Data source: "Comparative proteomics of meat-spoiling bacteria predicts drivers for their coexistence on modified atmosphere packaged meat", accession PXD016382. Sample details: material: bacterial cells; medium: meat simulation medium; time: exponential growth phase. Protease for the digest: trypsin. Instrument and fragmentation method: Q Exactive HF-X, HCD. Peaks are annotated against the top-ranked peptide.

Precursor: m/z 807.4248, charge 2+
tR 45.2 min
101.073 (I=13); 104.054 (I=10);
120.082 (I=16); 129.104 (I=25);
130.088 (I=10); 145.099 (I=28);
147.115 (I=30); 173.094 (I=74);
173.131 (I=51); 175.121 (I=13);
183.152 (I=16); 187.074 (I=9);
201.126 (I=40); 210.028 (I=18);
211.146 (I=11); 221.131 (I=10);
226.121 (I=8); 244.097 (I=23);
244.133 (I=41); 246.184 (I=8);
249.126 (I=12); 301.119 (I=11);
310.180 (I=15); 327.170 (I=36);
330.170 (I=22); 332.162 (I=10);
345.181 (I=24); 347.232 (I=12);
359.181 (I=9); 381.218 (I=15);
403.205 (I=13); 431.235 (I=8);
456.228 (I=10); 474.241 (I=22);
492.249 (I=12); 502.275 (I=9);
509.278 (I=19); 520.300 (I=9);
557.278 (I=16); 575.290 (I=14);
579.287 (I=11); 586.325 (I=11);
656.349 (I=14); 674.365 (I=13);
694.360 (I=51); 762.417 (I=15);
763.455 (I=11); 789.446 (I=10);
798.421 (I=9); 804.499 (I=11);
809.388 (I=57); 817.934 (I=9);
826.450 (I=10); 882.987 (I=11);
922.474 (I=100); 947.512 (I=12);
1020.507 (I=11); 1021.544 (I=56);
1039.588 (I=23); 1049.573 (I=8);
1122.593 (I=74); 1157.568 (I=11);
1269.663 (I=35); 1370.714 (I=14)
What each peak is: 147.115 y1 +K; 310.180 y2 +Y; 381.218 y3 +A; 509.278 y4 +Q; 694.360 y6 +GQ; 809.388 y7 +D; 922.474 y8 +I; 1021.544 y9 +V; 1122.593 y10 +T; 1269.663 y11 +F; 1370.714 y12 +T; 173.094 b2 +TA; 244.133 b3 +A; 345.181 b4 +T; 492.249 b5 +F; 129.104 y1-H2O; 130.088 y1-NH3; 502.275 y9-H2O++; 226.121 b3-H2O; 327.170 b4-H2O; 474.241 b5-H2O; 575.290 b6-H2O; 674.365 b7-H2O; 145.099 a2; 798.421 precursor-H2O++; 173.131 int TV-CO; 201.126 int TV; 221.131 int TF-CO; 249.126 int TF; 301.119 int DGQ; 101.073 imm(Q); 120.082 imm(F)
Leading candidate: TAATFTVIDGQQAYK
How sure: near certain
Competing matches: none
Precursor mass error: +15.7 ppm
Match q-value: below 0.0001